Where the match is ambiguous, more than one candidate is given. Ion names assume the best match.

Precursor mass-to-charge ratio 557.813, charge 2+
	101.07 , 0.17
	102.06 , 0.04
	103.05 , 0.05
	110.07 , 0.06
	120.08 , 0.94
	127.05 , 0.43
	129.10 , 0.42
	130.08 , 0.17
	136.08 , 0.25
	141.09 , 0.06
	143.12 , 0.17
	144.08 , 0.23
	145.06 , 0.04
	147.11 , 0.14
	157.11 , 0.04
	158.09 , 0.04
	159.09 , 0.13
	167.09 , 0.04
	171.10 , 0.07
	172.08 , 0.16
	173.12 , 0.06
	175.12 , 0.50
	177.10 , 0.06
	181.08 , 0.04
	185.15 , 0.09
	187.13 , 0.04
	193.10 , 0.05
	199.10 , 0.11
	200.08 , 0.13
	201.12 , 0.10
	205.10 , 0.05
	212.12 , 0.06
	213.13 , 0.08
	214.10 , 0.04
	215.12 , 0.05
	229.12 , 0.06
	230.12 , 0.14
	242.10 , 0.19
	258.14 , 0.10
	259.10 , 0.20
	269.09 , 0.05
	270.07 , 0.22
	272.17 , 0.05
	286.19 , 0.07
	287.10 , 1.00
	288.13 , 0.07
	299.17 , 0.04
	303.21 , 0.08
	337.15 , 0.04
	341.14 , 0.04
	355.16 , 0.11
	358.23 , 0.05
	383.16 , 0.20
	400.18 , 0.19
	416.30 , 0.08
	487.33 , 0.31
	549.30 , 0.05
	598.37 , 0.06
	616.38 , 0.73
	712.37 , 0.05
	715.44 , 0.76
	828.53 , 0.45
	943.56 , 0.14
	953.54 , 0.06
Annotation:
102.06	immonium E
158.09	y1-NH3
175.12	y1
229.12	internal DL
259.10	a2
269.09	b2-H2O
270.07	b2-NH3
286.19	y2-NH3
287.10	b2
303.21	y2
358.23	y6++
383.16	b3-NH3
400.18	b3
416.30	y3
487.33	y4
549.30	parent-NH3++
598.37	y5-H2O
616.38	y5
715.44	y6
828.53	y7
943.56	y8
Possible sequences: {"[Carbamidomethyl]-NDLVEALKR": "80%", "none of these": "20%"}

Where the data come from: Species sampled: Homo sapiens. RIPA/IP buffer lysis, anti-Flag M2 magnetic bead pull-down, 3xFlag peptide elution, reduction, alkylation, trypsin digestion, C18 desalting; LC-MS/MS on Q Exactive. Conditions of this sample: strain: U2OS; material: cells; genotype: stable expression of 3xFlag-tagged C3orf33; treatment: anti-Flag affinity purification; medium: DMEM high glucose with 10% FBS; extract: anti-Flag bead eluate (3xFlag peptide competition). The protease here was trypsin. MS instrument: Q Exactive.